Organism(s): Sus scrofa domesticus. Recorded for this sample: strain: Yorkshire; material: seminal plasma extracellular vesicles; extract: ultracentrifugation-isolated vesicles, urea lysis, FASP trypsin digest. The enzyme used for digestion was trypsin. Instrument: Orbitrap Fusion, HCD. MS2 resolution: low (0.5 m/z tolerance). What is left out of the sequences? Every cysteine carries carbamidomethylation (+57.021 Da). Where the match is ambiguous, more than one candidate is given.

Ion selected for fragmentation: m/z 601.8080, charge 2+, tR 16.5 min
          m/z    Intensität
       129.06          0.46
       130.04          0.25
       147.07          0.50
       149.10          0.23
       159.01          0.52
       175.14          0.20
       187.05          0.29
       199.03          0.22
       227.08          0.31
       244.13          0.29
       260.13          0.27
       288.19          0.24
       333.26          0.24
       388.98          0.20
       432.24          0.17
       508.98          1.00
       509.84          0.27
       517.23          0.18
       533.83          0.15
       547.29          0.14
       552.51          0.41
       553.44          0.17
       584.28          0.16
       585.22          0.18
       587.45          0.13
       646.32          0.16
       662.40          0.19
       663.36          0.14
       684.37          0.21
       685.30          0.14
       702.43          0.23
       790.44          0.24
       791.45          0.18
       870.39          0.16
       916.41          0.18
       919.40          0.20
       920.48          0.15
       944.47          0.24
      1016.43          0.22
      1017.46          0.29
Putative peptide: VSPEKDDVWK
Assignment confidence: 99%
Mods: none; Molecular formula: C54H83N13O18; Precursor error: +2.9 ppm; Matched intensity: 47%; Bonds covered: 9 of 9; Source protein: Dopey family member 2 (DOPEY2, A0A0B8RTR8); Precursor neutral mass: 1201.601 Da; Residues whose order the peaks leave open: none
Assigned peaks: 129.06 = y_1-H2O | 147.07 = y_1 | 159.01 = immonium W | 187.05 = b_2 | 333.26 = y_2 | 432.24 = y_3 | 508.98 = y_8^2 | 547.29 = y_4 | 552.51 = y_9^2 | 662.40 = y_5 | 790.44 = y_6 | 870.39 = b_8 | 919.40 = y_7 | 1016.43 = y_8